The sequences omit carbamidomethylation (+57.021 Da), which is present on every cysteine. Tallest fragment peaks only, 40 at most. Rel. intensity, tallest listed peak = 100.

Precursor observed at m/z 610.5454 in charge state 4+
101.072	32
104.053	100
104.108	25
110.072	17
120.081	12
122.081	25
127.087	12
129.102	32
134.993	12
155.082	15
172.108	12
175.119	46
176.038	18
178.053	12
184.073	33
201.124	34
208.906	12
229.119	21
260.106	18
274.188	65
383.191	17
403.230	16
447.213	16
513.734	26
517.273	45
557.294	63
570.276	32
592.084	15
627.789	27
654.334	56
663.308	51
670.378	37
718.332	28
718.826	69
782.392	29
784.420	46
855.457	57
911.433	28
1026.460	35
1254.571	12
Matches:
1) KLEADINAMQADLDEQHNEVR (firm, 99%)
Precursor mass error: +1.2 ppm | Intensity explained: 80% | Observed mass: 2438.152 Da | Order not shown by the fragments: K1-D5, M9-Q10
Annotation:
101.072	32 "immonium Q"
104.053	100 "immonium M"
104.108	25 "?"
110.072	17 "immonium H"
120.081	12 "?"
122.081	25 "?"
127.087	12 "?"
129.102	32 "?"
134.993	12 "?"
155.082	15 "?"
172.108	12 "?"
175.119	46 "y1"
176.038	18 "?"
178.053	12 "?"
184.073	33 "?"
201.124	34 "int. DI-CO"
208.906	12 "?"
229.119	21 "int. DI"
260.106	18 "int. MQ"
274.188	65 "y2"
383.191	17 "?"
403.230	16 "y3"
447.213	16 "y7-H2O 2+"
513.734	26 "y8 2+"
517.273	45 "y4"
557.294	63 "b5"
570.276	32 "y9 2+"
592.084	15 "?"
627.789	27 "y10 2+"
654.334	56 "y5"
663.308	51 "y11 2+"
670.378	37 "b6"
718.332	28 "y12-H2O 2+"
718.826	69 "y12-NH3 2+"
782.392	29 "y6"
784.420	46 "b7"
855.457	57 "b8"
911.433	28 "y7"
1026.460	35 "y8"
1254.571	12 "y10"

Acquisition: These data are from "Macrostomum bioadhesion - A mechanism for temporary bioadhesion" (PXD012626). Derived from Macrostomum lignano. Conditions of this sample: strain: DV1. Peptides were generated by digestion with trypsin. The peptide ions were fragmented by HCD; the mass spectrometer was Q Exactive.